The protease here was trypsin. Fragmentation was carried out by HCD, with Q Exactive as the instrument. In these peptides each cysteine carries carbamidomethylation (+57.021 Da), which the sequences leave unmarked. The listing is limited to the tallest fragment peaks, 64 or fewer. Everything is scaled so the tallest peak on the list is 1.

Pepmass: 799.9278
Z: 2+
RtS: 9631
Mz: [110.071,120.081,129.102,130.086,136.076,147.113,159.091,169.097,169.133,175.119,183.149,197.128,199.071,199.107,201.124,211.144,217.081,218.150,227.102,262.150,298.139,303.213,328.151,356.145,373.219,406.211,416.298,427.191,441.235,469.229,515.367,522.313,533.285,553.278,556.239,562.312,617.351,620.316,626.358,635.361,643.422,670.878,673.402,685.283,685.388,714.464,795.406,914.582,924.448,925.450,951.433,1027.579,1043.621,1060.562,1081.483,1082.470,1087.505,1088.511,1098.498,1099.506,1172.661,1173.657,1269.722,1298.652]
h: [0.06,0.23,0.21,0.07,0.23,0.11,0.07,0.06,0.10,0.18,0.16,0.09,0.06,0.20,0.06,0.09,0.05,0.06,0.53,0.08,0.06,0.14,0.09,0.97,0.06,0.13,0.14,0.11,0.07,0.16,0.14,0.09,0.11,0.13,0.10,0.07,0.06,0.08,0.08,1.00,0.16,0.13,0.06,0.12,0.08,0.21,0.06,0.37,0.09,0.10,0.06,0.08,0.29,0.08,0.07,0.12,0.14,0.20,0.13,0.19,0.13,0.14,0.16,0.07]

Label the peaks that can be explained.
Imm-F: 120.081
y(1)-H2O: 129.102
y(1)-NH3: 130.086
y(1): 147.113
int APE: 298.139
y(2): 303.213
int PEE: 356.145
y(3): 416.298
int PEEI: 469.229
y(4): 515.367
y(9)++: 522.313
b(5): 556.239
y(11)-H2O++: 626.358
y(11)++: 635.361
y(5): 643.422
y(12)++: 670.878
b(6): 685.283
y(6): 714.464
y(8): 914.582
y(9): 1043.621
y(10): 1172.661
y(10) isotope: 1173.657
y(11): 1269.722

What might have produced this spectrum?
* [-17.0265]-QFAPEEISAQVLRK [confident]

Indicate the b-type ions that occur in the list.
b5 and b6.